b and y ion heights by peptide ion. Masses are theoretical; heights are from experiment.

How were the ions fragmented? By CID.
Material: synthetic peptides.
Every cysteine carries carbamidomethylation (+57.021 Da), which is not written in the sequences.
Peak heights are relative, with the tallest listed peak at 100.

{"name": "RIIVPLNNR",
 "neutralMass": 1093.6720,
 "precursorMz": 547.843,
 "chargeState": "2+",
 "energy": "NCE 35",
 "m_z": [175.119,241.676,258.648,270.192,289.162,290.202,307.174,346.745,356.709,383.277,403.205,413.251,460.787,469.793,482.345,516.289,579.398,613.342,692.482,712.410,806.525,825.494,920.568,938.578],
 "intensity": [11,1,1,5,5,2,4,1,2,14,4,1,2,1,100,12,22,62,29,28,25,53,23,73],
 "assignment": ["y1","b4²⁺","y4²⁺","b2","y2","b5²⁺","y5²⁺","b6²⁺","y6²⁺","b3","y3","y7²⁺","b8²⁺","y8²⁺","b4","y4","b5","y5","b6","y6","b7","y7","b8","y8"]}

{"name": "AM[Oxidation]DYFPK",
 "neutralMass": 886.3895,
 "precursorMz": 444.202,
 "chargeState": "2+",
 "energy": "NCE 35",
 "m_z": [147.113,219.080,244.166,277.652,334.107,335.166,391.234,408.683,497.170,554.297,644.238,669.324,741.291,816.360],
 "intensity": [2,15,29,1,11,2,11,22,6,17,21,100,5,4],
 "assignment": ["y1","b2","y2","y4²⁺","b3","y5²⁺","y3","y6²⁺","b4","y4","b5","y5","b6","y6"]}

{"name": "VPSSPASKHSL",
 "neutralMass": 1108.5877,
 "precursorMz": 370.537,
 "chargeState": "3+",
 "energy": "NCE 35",
 "m_z": [110.071,132.102,197.128,219.134,242.648,284.160,286.164,356.193,413.725,446.238,457.241,468.245,484.288,489.754,505.767,539.282,571.320,626.314,642.357,739.410,754.409,826.442,913.474],
 "intensity": [1,1,3,1,1,1,1,1,1,1,32,1,1,1,100,1,1,1,1,1,1,1,1],
 "assignment": ["immonium H","y1","b2","y2","y4²⁺","b3","y5²⁺","y3","y8²⁺","b9²⁺","y9²⁺","b5","y4","b10²⁺","y10²⁺","b6","y5","b7","y6","y7","b8","y8","y9"]}

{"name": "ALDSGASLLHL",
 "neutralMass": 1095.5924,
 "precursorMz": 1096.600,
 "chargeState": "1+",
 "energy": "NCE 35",
 "m_z": [382.245,387.187,444.209,495.329,515.246,582.361,602.278,653.398,710.420,715.362,797.452,828.446,912.479,965.505,1025.563],
 "intensity": [9,1,2,6,2,14,4,3,5,20,39,24,10,100,1],
 "assignment": ["y3","b4","b5","y4","b6","y5","b7","y6","y7","b8","y8","b9","y9","b10","y10"]}